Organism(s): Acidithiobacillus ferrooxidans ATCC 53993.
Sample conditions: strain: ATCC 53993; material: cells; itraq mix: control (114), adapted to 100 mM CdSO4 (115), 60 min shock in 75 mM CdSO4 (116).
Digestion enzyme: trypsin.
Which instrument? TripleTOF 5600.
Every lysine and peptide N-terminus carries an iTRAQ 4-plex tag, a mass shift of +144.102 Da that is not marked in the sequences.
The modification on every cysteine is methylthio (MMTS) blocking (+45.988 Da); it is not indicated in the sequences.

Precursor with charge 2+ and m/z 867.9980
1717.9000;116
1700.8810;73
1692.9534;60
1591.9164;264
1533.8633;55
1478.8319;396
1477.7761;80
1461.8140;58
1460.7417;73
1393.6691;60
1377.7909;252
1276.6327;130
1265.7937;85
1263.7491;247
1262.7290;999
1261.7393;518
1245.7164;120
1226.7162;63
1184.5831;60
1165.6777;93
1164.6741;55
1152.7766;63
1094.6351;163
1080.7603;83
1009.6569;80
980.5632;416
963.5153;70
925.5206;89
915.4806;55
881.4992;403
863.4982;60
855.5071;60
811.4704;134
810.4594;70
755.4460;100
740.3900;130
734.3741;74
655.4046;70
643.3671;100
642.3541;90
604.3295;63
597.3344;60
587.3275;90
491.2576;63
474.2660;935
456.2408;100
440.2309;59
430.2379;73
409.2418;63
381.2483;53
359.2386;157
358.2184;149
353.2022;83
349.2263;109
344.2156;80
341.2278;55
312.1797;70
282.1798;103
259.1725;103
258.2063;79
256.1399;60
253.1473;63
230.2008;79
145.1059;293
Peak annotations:
y2+ +HR	312.1797
y7+	810.4594
y8+ +A	881.4992
y9+ +V	980.5632
y11+ +AL	1164.6741
y12+ +P	1261.7393
b2+ +IT	359.2386
b3+ +D	474.2660
b5+ +PA	642.3541
b6+ +L	755.4460
y8-H2O+	863.4982
b2-H2O+	341.2278
a1+	230.2008
int. PAL	282.1798
int. PALV	381.2483
Putative peptide: ITDPALVAAVQLSHR (0.99)
Mods: only the fixed ones | Matched intensity: 34% | Bonds covered: 8 of 14 | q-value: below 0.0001 | Protein: Chaperone protein ClpB (clpB, A0A2W1KKW6) | Residues: 365-379 | Protein's organism: Acidithiobacillus ferrooxidans | Residues whose order the peaks leave open: I1-T2, A9-S13, H14-R15